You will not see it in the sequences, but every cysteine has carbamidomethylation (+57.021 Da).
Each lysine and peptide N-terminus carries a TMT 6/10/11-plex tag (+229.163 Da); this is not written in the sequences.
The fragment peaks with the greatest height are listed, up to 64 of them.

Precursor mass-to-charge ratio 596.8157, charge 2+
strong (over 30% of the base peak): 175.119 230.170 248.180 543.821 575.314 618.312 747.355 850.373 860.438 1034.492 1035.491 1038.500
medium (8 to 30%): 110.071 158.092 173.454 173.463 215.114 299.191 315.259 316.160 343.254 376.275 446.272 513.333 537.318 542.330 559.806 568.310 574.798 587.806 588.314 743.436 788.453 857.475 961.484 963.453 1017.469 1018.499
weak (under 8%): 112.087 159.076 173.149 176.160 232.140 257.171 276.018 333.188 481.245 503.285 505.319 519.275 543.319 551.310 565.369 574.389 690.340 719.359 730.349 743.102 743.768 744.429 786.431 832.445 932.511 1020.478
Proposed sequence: ICDEITGR (prob. 99%)
Mods: only the fixed ones
Chemical formula: C46[13C]4H86N13[15N]O17S
Precursor mass error: +4.0 ppm
Intensity explained: 47%
Bond coverage: 7 of 7
Source protein: Glycerol-3-phosphate dehydrogenase 1-like protein (GPD1L, Q8N335)
Taxon: Homo sapiens
Precursor neutral mass: 1191.617 Da
Order not shown by the fragments: none
Peak labels:
175.119	y_1+
232.140	y_2+
333.188	y_3+
446.272	y_4+
575.314	y_5+
690.340	y_6+
850.373	y_7+
343.254	b_1+
503.285	b_2+
618.312	b_3+
747.355	b_4+
860.438	b_5+
961.484	b_6+
1018.499	b_7+
158.092	y_1-NH3+
215.114	y_2-NH3+
316.160	y_3-NH3+
315.259	a_1+
719.359	a_4+
832.445	a_5+
587.806	precursor-H2O++
112.087	Imm-R-NH3
230.170	whole tag

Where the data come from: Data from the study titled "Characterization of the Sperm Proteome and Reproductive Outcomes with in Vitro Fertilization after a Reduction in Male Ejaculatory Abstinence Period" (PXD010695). The sample was sourced from Homo sapiens. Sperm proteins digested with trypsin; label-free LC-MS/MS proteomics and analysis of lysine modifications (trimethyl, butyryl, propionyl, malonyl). Sample conditions: material: sperm from semen; clinical group: normal. Protease: trypsin. The fragmentation method was HCD, and the measurements were made on Orbitrap Fusion.